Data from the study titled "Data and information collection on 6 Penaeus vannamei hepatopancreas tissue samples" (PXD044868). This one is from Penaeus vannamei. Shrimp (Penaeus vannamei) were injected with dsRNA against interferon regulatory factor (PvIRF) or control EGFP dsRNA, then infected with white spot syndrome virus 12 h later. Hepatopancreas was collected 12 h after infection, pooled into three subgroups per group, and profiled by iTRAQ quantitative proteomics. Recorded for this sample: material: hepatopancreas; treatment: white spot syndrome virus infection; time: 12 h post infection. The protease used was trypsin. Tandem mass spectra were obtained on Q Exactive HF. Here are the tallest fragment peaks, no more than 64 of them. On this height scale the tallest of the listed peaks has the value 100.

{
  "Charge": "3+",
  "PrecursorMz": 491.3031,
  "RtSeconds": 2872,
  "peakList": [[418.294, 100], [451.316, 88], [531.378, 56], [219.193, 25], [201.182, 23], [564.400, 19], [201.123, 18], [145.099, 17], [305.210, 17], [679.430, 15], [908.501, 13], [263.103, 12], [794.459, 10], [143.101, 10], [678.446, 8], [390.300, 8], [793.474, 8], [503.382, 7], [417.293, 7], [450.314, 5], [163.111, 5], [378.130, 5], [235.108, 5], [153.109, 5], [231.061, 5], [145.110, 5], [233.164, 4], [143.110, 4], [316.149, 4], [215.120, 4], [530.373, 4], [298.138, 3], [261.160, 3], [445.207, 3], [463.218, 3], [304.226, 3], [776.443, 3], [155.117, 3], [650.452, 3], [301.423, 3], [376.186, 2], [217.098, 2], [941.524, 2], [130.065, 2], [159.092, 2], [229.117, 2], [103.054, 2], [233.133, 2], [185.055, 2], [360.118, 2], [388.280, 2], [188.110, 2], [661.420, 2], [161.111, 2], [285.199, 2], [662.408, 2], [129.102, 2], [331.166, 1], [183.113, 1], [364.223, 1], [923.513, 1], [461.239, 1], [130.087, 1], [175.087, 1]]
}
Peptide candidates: {"[iTRAQ8plex]-LLFDDIK[iTRAQ8plex]": "50%", "[iTRAQ8plex]-LLDFDIK[iTRAQ8plex]": "20%", "other": "30%"}
Neutral mass: 1470.887 Da
Peak assignments (best match): b1 = 418.29, y1 = 451.32, b2 = 531.38, y2 = 564.40, DI-28 internal = 201.12, intact tag = 305.21, y3 = 679.43, b5 = 908.50, FD internal = 263.10, y4 = 794.46, b3 = 678.45, a1 = 390.30, b4 = 793.47, a2 = 503.38, FDD internal = 378.13, FD-28 internal = 235.11, DD internal = 231.06, LF-28 internal = 233.16, LF internal = 261.16, y4-18 = 776.44, a3 = 650.45, LFD internal = 376.19, y5 = 941.52, DI internal = 229.12, y3-18 = 661.42, y5-18 = 923.51